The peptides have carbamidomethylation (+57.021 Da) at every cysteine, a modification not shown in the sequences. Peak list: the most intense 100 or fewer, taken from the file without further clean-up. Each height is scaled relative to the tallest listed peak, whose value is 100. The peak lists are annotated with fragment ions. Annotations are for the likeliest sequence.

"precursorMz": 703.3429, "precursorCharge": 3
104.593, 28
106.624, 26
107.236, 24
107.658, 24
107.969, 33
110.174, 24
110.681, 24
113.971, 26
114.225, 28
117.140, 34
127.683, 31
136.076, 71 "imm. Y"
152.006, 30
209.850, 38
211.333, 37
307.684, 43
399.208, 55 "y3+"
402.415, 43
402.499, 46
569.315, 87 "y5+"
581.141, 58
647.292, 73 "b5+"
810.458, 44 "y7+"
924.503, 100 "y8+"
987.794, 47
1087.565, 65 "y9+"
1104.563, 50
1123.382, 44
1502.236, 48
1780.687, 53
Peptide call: RM(+15.99)TQNPNYYNLQGISHR
Match confidence: strong
Theoretical neutral mass: 2107.0018 Da
Organism: Homo sapiens
Measured neutral mass: 2107.007 Da
Stretches of unproven order: R1-N5, P6-Y8, L11-Q12, G13-I14, S15-R17

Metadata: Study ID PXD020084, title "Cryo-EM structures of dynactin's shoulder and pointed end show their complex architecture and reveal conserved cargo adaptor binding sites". The sample was obtained from Homo sapiens. Structural study of the dynactin complex combining cryo-EM with crosslinking mass spectrometry to build models of the shoulder and pointed end. Purified dynactin was crosslinked with BS3, digested, and crosslinked peptides were enriched by strong cation exchange and size exclusion chromatography fractionation before LC-MS/MS; crosslinks support subunit assignment. Purified dynactin crosslinked with BS3, acetone precipitated, reduced, alkylated, Lys-C/trypsin digested; crosslinks enriched by SCX or peptide SEC fractionation; nanoLC on 50 cm EASY-Spray column, Orbitrap Fusion Lumos data-dependent acquisition. Recorded for this sample: run type: fraction series; material: purified dynactin complex from brain; treatment: BS3 crosslinking; dose: 1.5 mM BS3; time: 2 hours crosslinking at 4 °C; extract: strong cation exchange crosslink enrichment; fraction: SCX fractions 22-23. Proteolytic enzyme: trypsin. Run on Orbitrap Fusion Lumos.